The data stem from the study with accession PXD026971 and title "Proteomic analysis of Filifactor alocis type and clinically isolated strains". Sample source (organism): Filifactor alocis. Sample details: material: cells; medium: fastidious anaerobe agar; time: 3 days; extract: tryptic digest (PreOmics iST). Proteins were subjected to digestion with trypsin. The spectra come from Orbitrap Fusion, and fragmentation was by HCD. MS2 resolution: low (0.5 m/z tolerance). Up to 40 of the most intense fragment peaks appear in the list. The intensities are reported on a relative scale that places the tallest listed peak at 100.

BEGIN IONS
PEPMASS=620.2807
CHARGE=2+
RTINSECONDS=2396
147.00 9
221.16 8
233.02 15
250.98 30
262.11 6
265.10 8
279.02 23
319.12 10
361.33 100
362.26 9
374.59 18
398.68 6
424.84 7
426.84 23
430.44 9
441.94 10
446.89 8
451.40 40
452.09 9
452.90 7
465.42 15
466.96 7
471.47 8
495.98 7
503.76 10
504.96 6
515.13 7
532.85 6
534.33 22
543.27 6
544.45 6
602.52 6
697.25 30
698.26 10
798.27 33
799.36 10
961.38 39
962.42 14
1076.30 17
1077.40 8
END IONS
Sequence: YDYTYSQATK
Conf.: 0.99
Formula: C56H78N12O20; Calculated monoisotopic mass: 1238.5455 Da; Species: Filifactor alocis; Specificity: one end was not made by the enzyme; Order not fixed by the main ion series: Y1-D2, S6-Q7, A8-T9
Explained peaks: 147.00 y1 | 319.12 y3 | 534.33 y5 | 697.25 y6 | 798.27 y7 | 961.38 y8 | 279.02 b2 | 441.94 b3 | 543.27 b4 | 250.98 a2 | 515.13 a4 | 1076.30 y9 or b9-NH3 | 698.26 y6 M+1 | 799.36 y7 M+1 | 962.42 y8 M+1